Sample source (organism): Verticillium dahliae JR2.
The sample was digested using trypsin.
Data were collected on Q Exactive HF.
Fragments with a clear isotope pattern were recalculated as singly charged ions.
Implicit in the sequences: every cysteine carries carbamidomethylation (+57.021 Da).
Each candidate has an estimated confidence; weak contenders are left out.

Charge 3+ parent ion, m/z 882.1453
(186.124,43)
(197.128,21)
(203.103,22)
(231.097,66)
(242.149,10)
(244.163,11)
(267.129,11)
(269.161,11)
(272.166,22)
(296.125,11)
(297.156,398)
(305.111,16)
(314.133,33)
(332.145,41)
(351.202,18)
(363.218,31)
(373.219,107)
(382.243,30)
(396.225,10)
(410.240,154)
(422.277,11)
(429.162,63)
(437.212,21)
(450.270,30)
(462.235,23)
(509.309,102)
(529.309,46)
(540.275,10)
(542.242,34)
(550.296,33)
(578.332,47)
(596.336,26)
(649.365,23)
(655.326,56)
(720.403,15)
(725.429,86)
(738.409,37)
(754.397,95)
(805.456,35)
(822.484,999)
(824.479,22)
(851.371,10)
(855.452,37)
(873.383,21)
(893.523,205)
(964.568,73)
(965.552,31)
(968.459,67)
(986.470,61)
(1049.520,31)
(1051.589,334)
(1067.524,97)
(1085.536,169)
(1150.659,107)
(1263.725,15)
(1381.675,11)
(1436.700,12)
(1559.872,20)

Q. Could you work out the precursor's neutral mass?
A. Using (m/z − 1.00728) × 3, the mass is 2643.414 Da.

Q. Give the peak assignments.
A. {"y8": 822.484, "internal-PAQ": 297.156, "y11": 1051.589, "y9": 893.523, "b10": 1085.536, "internal-PAQL": 410.240, "y12": 1150.659, "y3": 373.219, "internal-PAQLV": 509.309, "b10-H2O": 1067.524, "y7": 725.429, "b9-H2O": 968.459, "b2": 231.097, "internal-PSED": 429.162, "b9": 986.470, "internal-PSEDLL": 655.326, "y5": 529.309, "b3": 332.145, "y8-NH3": 805.456, "internal-PSEDL": 542.242, "b3-H2O": 314.133, "y7++": 363.218, "internal-PPVGV": 450.270, "internal-PAQLVS": 596.336, "a2": 203.103, "internal-VP": 197.128, "b8": 873.383, "internal-PPVG": 351.202, "b13": 1381.675, "internal-QL": 242.149, "internal-VPAQ": 396.225}

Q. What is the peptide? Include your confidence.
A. TETPSEDLLVPAQLVSAAPPVGVPTR
Confidence in the match: 0.99

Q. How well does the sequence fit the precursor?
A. Taking 882.1446 as the calculated m/z, the error equals +0.8 ppm.

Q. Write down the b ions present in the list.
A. b2, b3, b8, b9, b10 and b13.

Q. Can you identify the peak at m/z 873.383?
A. m/z 873.383 is identified as b8, representing the first 8 residues (TETPSEDL), charge 1+.